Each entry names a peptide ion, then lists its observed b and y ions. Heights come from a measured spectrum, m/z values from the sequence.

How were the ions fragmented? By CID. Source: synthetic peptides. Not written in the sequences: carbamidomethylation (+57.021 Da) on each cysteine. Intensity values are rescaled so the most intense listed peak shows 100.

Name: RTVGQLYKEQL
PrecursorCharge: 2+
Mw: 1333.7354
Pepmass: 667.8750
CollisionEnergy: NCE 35
moz: [818.452, 602.328, 946.547, 1075.589, 655.389, 538.298, 542.305, 517.298, 680.361, 793.445, 258.156, 357.224, 260.160, 978.525, 414.246, 1077.594, 389.203, 539.301, 589.824, 1178.642, 328.198, 340.684]
intensity: [100, 91, 83, 57, 45, 43, 27, 25, 13, 8, 7, 7, 5, 5, 4, 4, 3, 3, 3, 2, 1, 1]
assignment: ["b7", "b10²⁺", "b8", "b9", "b6", "b9²⁺", "b5", "y4", "y5", "y6", "b2", "b3", "y2", "y8", "b4", "y9", "y3", "y9²⁺", "y10²⁺", "y10", "b6²⁺", "y5²⁺"]

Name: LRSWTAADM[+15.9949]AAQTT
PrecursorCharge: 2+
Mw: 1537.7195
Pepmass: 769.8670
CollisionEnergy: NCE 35
moz: [710.338, 1190.562, 659.814, 786.426, 1318.621, 644.352, 715.389, 901.453, 753.308, 1119.525, 595.785, 638.281, 1048.488, 895.383, 543.304, 824.345, 996.430, 349.172, 1269.542, 560.266, 491.246, 270.192, 357.224, 713.325, 451.230, 524.748, 1182.510, 221.113, 420.209]
intensity: [100, 51, 44, 31, 26, 25, 25, 24, 22, 22, 17, 17, 17, 15, 14, 11, 11, 9, 7, 5, 4, 3, 3, 3, 2, 2, 2, 1, 1]
assignment: ["b13²⁺", "b11", "b12²⁺", "b7", "b12", "b5", "b6", "b8", "y7", "b10", "b11²⁺", "y6", "b9", "y9", "b4", "y8", "y10", "y3", "y12", "b10²⁺", "y5", "b2", "b3", "y13²⁺", "b8²⁺", "b9²⁺", "y11", "y2", "y4"]

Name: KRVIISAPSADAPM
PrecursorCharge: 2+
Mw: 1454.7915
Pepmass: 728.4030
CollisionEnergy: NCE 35
moz: [1209.695, 768.509, 1138.658, 247.111, 688.297, 605.351, 569.833, 653.878, 610.440, 318.148, 697.472, 1023.631, 497.356, 591.244, 846.366, 759.334, 865.562, 512.319, 664.356, 952.594, 959.450, 1327.704]
intensity: [100, 44, 36, 33, 29, 26, 23, 22, 20, 9, 7, 7, 5, 5, 5, 4, 4, 3, 3, 3, 3, 2]
assignment: ["b12", "b7", "b11", "y2", "y7", "b12²⁺", "b11²⁺", "b13²⁺", "b5", "y3", "b6", "b10", "b4", "y6", "y9", "y8", "b8", "b10²⁺", "y13²⁺", "b9", "y10", "y13"]

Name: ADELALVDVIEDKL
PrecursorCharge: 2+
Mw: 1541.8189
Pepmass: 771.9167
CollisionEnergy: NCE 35
moz: [712.388, 831.446, 930.514, 1043.598, 613.319, 1039.567, 926.483, 504.266, 1114.635, 617.350, 500.235, 1283.637, 1168.610, 827.415, 706.369, 429.198, 716.419, 614.363, 375.224, 1411.731, 260.197, 1227.719, 316.114, 678.885]
intensity: [100, 76, 61, 53, 51, 51, 43, 35, 32, 29, 25, 20, 18, 17, 14, 12, 12, 11, 10, 7, 6, 6, 5, 3]
assignment: ["b7", "y7", "y8", "y9", "b6", "b10", "b9", "y4", "y10", "y5", "b5", "b12", "b11", "b8", "b13²⁺", "b4", "y6", "y11²⁺", "y3", "b13", "y2", "y11", "b3", "y12²⁺"]

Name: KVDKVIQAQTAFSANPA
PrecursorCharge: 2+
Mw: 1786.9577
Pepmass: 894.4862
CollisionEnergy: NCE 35
moz: [801.436, 811.504, 1010.599, 1182.684, 1329.753, 1601.865, 683.445, 1487.822, 665.380, 849.962, 1111.647, 1105.527, 778.373, 882.541, 606.288, 977.469, 570.361, 471.293, 591.846, 677.325, 708.896, 744.414, 906.432, 1218.611, 1416.785, 1445.775, 301.151, 343.198, 459.220, 830.439]
intensity: [100, 15, 14, 14, 14, 12, 11, 10, 8, 8, 8, 7, 6, 6, 5, 5, 4, 3, 3, 3, 3, 3, 3, 3, 3, 3, 2, 2, 2, 1]
assignment: ["b15²⁺", "b7", "b9", "b11", "b12", "b15", "b6", "b14", "b12²⁺", "b16²⁺", "b10", "y11", "y8", "b8", "y6", "y10", "b5", "b4", "b11²⁺", "y7", "b13²⁺", "b14²⁺", "y9", "y12", "b13", "y14", "y3", "b3", "y5", "y16²⁺"]

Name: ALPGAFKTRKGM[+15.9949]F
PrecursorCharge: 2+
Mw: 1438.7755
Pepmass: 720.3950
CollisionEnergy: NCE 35
moz: [628.334, 755.387, 1030.550, 637.856, 684.876, 883.482, 1255.662, 654.339, 498.238, 535.827, 551.297, 557.308, 685.403, 942.552, 1070.647, 1158.609, 410.240, 515.779, 579.808, 786.451]
intensity: [100, 7, 5, 4, 4, 4, 4, 3, 2, 2, 2, 2, 2, 2, 2, 2, 1, 1, 1, 1]
assignment: ["y11²⁺", "y6", "y8", "b12²⁺", "y12²⁺", "y7", "y11", "y5", "y4", "b10²⁺", "y9²⁺", "b6", "b7", "b9", "b10", "y10", "b5", "y8²⁺", "y10²⁺", "b8"]

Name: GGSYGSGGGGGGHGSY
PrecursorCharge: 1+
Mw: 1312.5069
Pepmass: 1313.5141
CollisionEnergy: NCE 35
moz: [988.387, 1132.440, 1045.408, 949.376, 1112.439, 805.322, 1199.471, 892.354, 748.301, 691.279, 634.258, 463.194, 577.237, 1256.493, 520.215, 851.328]
intensity: [100, 63, 43, 35, 24, 23, 21, 15, 14, 12, 8, 5, 5, 5, 2, 1]
assignment: ["b13", "b15", "b14", "y12", "y13", "y10", "y14", "y11", "y9", "y8", "y7", "y4", "y6", "y15", "y5", "b12"]

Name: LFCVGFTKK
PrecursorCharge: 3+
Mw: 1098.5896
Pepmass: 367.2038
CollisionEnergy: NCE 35
moz: [420.226, 493.760, 261.160, 580.345, 340.211, 262.166, 376.255, 523.324, 290.676, 679.414, 147.113, 577.280]
intensity: [100, 91, 10, 6, 4, 3, 3, 3, 2, 2, 1, 1]
assignment: ["y7²⁺", "y8²⁺", "b2", "y5", "y6²⁺", "y4²⁺", "y3", "y4", "y5²⁺", "y6", "y1", "b5"]

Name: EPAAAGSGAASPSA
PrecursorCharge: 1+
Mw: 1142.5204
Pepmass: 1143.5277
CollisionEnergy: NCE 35
moz: [870.395, 783.363, 712.326, 704.321, 775.358, 1054.480, 846.395, 641.289, 917.432, 647.299, 560.267, 584.267, 361.172, 967.448, 440.214, 503.246]
intensity: [100, 36, 15, 12, 11, 11, 8, 5, 5, 4, 3, 3, 2, 2, 1, 1]
assignment: ["b11", "b10", "b9", "y9", "y10", "b13", "y11", "b8", "y12", "y8", "y7", "b7", "y4", "b12", "b5", "y6"]

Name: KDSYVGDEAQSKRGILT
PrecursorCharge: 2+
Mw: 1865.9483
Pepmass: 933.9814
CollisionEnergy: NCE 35
moz: [874.452, 812.420, 902.542, 1102.621, 817.910, 1274.670, 765.341, 869.934, 973.579, 774.483, 894.384, 1373.738, 768.904, 687.451, 1217.648, 559.356, 1093.480, 1308.607, 593.293, 732.857, 761.368, 650.314, 637.839, 965.421, 1180.512, 403.255, 494.225, 551.814, 609.328, 1536.802, 1623.834, 483.214, 547.243, 1464.708]
intensity: [100, 69, 48, 42, 39, 34, 31, 23, 15, 14, 14, 12, 9, 8, 8, 7, 7, 7, 5, 5, 5, 4, 3, 3, 3, 2, 2, 2, 2, 2, 2, 1, 1, 1]
assignment: ["b16²⁺", "y15²⁺", "y8", "y10", "b15²⁺", "y12", "b7", "y16²⁺", "y9", "y7", "b8", "y13", "y14²⁺", "y6", "y11", "y5", "b10", "b12", "b5", "b13²⁺", "b14²⁺", "b6", "y12²⁺", "b9", "b11", "y4", "b4", "y10²⁺", "y11²⁺", "y14", "y15", "b9²⁺", "b10²⁺", "b13"]

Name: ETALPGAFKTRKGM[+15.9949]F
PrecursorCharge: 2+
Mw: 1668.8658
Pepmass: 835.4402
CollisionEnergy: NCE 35
moz: [628.334, 1255.662, 770.919, 752.901, 684.876, 755.387, 720.395, 787.398, 1030.550, 650.872, 302.135, 883.482, 654.339, 1158.609, 498.238, 1172.642, 640.330, 1101.587, 415.219, 551.297, 579.808, 679.383, 1016.541, 1300.737, 515.779, 569.293, 586.825]
intensity: [100, 81, 27, 18, 17, 14, 13, 13, 11, 10, 9, 8, 5, 5, 4, 4, 3, 3, 2, 2, 2, 2, 2, 2, 1, 1, 1]
assignment: ["y11²⁺", "y11", "y14²⁺", "b14²⁺", "y12²⁺", "y6", "y13²⁺", "b8", "y8", "b12²⁺", "b3", "y7", "y5", "y10", "y4", "b11", "b7", "y9", "b4", "y9²⁺", "y10²⁺", "b13²⁺", "b10", "b12", "y8²⁺", "b6", "b11²⁺"]

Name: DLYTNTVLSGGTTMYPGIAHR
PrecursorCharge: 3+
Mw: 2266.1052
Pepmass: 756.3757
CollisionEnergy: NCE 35
moz: [1020.004, 938.473, 674.327, 730.869, 887.949, 630.811, 780.404, 830.927, 650.373, 392.182, 602.301, 807.388, 493.229, 708.320, 813.437, 1007.504, 325.690, 229.118, 407.222, 920.472, 383.215, 944.477, 472.742, 523.266, 553.320, 573.790, 607.272, 1047.004]
intensity: [100, 91, 77, 67, 37, 25, 23, 22, 12, 7, 6, 6, 5, 5, 5, 5, 4, 3, 3, 3, 2, 2, 1, 1, 1, 1, 1, 1]
assignment: ["y19²⁺", "y18²⁺", "y13²⁺", "y14²⁺", "y17²⁺", "y12²⁺", "y15²⁺", "y16²⁺", "y6", "b3", "y11²⁺", "b7", "b4", "b6", "y7", "b9", "y6²⁺", "b2", "y7²⁺", "b8", "y3", "y8", "y8²⁺", "y9²⁺", "y5", "y10²⁺", "b5", "b20²⁺"]

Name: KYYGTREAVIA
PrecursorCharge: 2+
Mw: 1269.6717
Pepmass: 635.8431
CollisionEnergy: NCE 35
moz: [591.319, 534.777, 979.521, 1142.584, 1068.547, 816.457, 613.298, 455.229, 485.243, 512.250, 571.796, 969.479, 292.166, 769.399, 203.139, 658.388, 759.436, 898.442, 385.203]
intensity: [100, 52, 25, 24, 14, 10, 5, 4, 4, 4, 4, 4, 3, 3, 2, 2, 2, 2, 1]
assignment: ["b10²⁺", "b9²⁺", "y9", "y10", "b9", "y8", "b5", "b3", "b8²⁺", "b4", "y10²⁺", "b8", "b2", "b6", "y2", "y6", "y7", "b7", "b6²⁺"]

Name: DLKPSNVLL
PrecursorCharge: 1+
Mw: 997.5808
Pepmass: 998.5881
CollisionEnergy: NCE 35
moz: [642.382, 883.561, 867.493, 754.409, 770.477, 655.341, 541.298, 357.213, 454.266]
intensity: [100, 98, 67, 58, 30, 6, 3, 1, 1]
assignment: ["y6", "y8", "b8", "b7", "y7", "b6", "b5", "b3", "b4"]